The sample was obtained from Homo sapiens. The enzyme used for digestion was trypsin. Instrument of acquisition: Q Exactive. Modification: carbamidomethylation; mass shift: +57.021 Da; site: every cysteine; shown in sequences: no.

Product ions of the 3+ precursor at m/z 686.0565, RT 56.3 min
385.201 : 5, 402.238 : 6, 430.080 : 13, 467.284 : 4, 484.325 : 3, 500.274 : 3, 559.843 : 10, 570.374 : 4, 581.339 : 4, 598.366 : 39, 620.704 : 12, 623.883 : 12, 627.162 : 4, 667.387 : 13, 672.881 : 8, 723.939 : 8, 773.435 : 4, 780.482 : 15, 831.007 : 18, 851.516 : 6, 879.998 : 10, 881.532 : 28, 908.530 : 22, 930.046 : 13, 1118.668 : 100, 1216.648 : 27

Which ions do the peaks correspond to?
402.238 [y3+]; 500.274 [int(PTTLS)]; 559.843 [y11-H3PO4++]; 581.339 [b6-H2O+]; 598.366 [y5+]; 623.883 [y12-H3PO4++]; 667.387 [y6-H3PO4+]; 672.881 [y12++]; 723.939 [y14-H3PO4++]; 780.482 [y7-H3PO4+]; 831.007 [y16-H3PO4++]; 851.516 [y8-H3PO4+]; 879.998 [y16++]; 881.532 [y17-H3PO4++]; 908.530 [y9-H3PO4+]; 930.046 [y18-H3PO4++]; 1118.668 [y11-H3PO4+]; 1216.648 [y11+]

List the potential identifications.
* VPTTLSIKPLGAIS[Phospho]PVLNR - almost certain

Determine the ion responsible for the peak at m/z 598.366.
For m/z 598.366, the assignment is y5+: the last 5 residues (PVLNR), charge 1+.

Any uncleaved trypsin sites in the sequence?
Zero.

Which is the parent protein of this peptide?
PDZ domain-containing protein 8 (PDZD8, Q8NEN9), residues 525 to 543.